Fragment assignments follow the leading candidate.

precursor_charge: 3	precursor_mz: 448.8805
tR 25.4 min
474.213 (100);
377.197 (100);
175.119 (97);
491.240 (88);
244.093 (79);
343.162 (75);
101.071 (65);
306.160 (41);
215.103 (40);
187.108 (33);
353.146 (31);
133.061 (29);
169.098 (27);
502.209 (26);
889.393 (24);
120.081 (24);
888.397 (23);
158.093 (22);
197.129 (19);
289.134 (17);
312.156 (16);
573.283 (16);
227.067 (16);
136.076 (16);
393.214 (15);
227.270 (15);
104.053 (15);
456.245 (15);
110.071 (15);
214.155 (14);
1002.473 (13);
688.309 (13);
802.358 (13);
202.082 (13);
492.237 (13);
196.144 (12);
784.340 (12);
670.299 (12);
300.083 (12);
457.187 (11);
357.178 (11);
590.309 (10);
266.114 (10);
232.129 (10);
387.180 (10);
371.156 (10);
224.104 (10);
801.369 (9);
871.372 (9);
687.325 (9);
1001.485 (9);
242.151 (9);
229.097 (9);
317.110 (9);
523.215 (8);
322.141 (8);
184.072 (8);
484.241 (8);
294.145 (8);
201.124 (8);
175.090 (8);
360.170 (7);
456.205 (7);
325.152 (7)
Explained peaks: -
Peptide: no peptide assigned

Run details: Proteolytic enzyme: trypsin. MS2 fragmentation method: HCD.